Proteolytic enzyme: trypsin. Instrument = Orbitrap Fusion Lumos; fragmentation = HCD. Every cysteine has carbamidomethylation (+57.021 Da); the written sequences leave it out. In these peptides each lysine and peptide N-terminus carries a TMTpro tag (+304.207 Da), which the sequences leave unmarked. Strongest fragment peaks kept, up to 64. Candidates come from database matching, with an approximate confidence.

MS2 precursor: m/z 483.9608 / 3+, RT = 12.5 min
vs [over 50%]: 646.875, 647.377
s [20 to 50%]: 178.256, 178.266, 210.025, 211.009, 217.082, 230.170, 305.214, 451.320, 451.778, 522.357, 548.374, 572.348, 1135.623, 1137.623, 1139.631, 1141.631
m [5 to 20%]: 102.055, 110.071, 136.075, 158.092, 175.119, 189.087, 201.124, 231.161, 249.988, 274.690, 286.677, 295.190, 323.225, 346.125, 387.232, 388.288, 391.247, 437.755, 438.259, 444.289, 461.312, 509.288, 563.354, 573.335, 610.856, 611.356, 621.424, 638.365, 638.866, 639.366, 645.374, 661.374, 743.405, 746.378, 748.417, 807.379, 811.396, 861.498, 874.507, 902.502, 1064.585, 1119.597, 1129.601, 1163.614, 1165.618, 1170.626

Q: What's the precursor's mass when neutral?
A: 1448.861 Da, found by subtracting 1.00728 from the m/z and multiplying the difference by 3.

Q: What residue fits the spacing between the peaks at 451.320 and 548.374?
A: Here the gap is 97.054, a match for proline (P) with its residue mass of 97.053.

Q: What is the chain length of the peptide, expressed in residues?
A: Residues: 7.

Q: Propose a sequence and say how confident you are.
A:
#1 RQPSEPK (high, 99%)

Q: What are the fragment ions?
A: 102.055: imm. E | 231.161: b1^2 | 274.690: y2^2 | 286.677: b2-NH3^2 | 295.190: b2^2 | 305.214: cleaved tag | 387.232: b4^2 | 451.320: y1 | 461.312: b1 | 548.374: y2 | 572.348: b2-NH3 | 861.498: y5 | 874.507: a5 | 902.502: b5